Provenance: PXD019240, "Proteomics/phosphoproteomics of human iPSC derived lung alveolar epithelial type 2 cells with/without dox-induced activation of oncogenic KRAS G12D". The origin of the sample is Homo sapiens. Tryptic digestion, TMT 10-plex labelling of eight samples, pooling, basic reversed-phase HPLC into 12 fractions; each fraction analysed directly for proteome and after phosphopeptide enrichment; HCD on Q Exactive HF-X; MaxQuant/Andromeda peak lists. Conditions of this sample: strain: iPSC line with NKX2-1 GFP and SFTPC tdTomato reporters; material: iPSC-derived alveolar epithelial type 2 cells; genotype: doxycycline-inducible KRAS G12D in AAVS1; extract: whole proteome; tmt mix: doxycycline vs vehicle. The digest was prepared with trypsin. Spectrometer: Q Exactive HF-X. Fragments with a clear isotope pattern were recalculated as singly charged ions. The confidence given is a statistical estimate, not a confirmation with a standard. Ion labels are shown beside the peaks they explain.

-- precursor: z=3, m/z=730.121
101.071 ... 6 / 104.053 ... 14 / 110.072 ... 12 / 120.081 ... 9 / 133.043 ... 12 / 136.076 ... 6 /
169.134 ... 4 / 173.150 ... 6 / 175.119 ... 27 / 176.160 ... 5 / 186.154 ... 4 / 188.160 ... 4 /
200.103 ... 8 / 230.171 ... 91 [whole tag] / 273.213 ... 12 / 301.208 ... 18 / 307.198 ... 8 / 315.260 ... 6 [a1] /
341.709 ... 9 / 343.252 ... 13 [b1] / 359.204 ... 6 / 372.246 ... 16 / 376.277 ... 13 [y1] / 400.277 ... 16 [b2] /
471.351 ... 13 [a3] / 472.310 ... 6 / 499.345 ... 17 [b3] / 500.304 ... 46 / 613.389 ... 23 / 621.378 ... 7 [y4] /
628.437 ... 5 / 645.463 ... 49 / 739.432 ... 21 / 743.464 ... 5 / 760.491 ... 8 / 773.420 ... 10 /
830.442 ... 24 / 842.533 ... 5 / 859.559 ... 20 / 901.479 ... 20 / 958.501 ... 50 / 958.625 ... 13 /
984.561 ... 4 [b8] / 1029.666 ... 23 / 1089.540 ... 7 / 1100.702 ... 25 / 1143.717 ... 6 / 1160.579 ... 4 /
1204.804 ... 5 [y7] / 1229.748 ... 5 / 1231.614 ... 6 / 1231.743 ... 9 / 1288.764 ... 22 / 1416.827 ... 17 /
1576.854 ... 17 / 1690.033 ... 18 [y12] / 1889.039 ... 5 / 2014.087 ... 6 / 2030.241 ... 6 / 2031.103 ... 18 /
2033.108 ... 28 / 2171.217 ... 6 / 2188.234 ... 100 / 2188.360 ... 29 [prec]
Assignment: (+229.16)-IGVPSATEIIK(+229.16)ASSK(+229.16)
How sure: 90%
Modified residues: a TMT 6/10/11-plex tag on the N-terminus, a TMT 6/10/11-plex tag on K11 and a TMT 6/10/11-plex tag on K15 | Chemical formula: C90[13C]12H177N20[15N]3O28 | Intensity explained: 23% | Order taken from the database: P4-E8, I9-K11, A12-S14